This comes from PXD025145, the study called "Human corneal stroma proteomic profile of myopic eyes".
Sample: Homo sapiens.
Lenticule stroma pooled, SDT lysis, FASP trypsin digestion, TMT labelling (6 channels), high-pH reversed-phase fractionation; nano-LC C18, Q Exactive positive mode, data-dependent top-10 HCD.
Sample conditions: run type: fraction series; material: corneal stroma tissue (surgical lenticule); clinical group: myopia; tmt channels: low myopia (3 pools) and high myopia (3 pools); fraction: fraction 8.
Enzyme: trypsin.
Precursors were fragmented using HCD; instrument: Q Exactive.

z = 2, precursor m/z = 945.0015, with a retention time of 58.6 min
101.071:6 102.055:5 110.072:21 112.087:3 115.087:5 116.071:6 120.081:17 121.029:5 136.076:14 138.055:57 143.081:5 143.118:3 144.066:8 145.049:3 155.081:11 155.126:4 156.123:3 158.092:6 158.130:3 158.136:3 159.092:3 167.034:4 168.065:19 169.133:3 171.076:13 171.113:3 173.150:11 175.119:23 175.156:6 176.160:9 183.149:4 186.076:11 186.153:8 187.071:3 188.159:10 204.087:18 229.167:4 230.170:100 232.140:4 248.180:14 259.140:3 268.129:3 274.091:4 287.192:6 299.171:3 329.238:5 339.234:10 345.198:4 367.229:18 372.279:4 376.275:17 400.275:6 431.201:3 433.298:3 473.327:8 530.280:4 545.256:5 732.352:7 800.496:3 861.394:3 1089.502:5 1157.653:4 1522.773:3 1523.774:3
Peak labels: 175.12 -> y1+, 800.50 -> y7+, 1157.65 -> y10+, 1522.77 -> y13+, 367.23 -> b1+, 732.35 -> b4+, 861.39 -> b5+, 1089.50 -> b7+, 545.26 -> b7++, 158.09 -> y1-NH3+, 259.14 -> y2-NH3+, 339.23 -> a1+, 299.17 -> int IQG, 101.07 -> imm. Q, 102.06 -> imm. E, 110.07 -> imm. H, 112.09 -> imm. R-NH3, 136.08 -> imm. Y, 230.17 -> whole tag, 1523.77 -> y13+ 13C
Call: [TMT6plex]-HYSDEVEIIQGLTR
Conf.: 70%
Neutral mass: 1887.988 Da